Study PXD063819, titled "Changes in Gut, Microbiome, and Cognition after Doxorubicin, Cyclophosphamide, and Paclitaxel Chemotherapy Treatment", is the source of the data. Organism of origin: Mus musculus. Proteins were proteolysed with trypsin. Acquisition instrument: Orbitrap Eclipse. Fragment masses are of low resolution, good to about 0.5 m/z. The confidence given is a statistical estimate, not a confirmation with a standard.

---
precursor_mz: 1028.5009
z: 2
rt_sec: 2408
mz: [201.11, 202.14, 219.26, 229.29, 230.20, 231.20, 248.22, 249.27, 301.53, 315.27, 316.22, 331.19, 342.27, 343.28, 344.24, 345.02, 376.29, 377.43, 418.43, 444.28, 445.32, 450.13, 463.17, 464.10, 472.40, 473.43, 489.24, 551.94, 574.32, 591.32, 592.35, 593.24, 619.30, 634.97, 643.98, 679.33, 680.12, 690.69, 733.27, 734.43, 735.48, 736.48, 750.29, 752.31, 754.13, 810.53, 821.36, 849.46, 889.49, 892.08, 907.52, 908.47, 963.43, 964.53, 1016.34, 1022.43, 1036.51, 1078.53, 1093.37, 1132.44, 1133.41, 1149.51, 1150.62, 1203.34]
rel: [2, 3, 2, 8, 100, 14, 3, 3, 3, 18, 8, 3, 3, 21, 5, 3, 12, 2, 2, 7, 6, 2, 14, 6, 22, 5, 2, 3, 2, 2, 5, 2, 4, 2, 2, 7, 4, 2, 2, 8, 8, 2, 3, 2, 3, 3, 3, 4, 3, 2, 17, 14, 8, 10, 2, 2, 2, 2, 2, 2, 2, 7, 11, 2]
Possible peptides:
1. [TMT6plex]-IEFDNDADPMSESK[TMT6plex] (prob. 99%)
Formula: C82[13C]8H140N18[15N]2O32S
Monoisotopic mass: 2054.9872 Da
Error: +0.0 ppm
Explained intensity: 39%
Backbone bonds with an ion: 12 of 13
Species: Mus musculus
Observed mass: 2054.987 Da
Peak labels: b2 = 472.40 | b1 = 343.28 | a1 = 315.27 | y6 = 907.52 | y2 = 463.17 | y1 = 376.29 | b4 = 734.43 | b6 = 963.43 | a2 = 444.28 | b8 = 1149.51 | y4 = 679.33 | b2 M+1 = 473.43 | y3 = 592.35 | b3 = 619.30 | y5 = 810.53 | y6-H2O = 889.49 | y1 M+1 = 377.43 | y7 = 1022.43 | y3 M+1 = 593.24 | y3-H2O = 574.32 | a3 = 591.32